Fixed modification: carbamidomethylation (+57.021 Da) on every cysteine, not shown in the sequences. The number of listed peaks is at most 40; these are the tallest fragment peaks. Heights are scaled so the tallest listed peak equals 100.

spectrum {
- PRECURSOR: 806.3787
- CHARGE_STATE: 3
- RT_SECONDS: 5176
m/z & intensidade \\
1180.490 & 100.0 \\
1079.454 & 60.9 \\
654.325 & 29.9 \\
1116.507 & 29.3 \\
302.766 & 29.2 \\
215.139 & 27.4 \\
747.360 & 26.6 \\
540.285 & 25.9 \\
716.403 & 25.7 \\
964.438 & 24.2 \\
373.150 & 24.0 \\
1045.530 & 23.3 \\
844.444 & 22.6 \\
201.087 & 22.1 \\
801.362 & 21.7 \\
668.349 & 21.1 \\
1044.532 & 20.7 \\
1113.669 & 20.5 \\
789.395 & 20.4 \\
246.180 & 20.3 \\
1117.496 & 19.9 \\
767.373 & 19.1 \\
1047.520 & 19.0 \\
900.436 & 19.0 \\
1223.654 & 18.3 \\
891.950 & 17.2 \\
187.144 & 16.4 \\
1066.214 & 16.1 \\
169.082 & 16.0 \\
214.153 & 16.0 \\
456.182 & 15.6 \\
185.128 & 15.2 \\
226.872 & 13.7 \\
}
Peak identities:
  246.180 y_2 +VK
  540.285 y_4 +YM
  654.325 y_5 +N
  801.362 y_6 +M(ox)
  964.438 y_7 +Y
  1079.454 y_8 +D
  1180.490 y_9 +T
  215.139 b_2 +LT
  1116.507 y_9-64
  668.349 b_6-18
  187.144 a_2
  373.150 int. WAD
Best hit: LTWADVYFAGITDYM(ox)NYMVK, probability 90%
Formula: C113H161N23O32S2
Calculated monoisotopic mass: 2416.1119 Da
Precursor error: +1.0 ppm
Cleavages seen: 8 of 19
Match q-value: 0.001
Order not shown by the fragments: L1-T2, W3-I11, Y17-M18, V19-K20

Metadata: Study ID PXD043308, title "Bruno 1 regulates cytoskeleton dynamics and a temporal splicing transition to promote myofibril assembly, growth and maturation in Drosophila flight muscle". The biological material was derived from Drosophila melanogaster. Digested with trypsin. Which instrument and fragmentation? Q Exactive HF and HCD.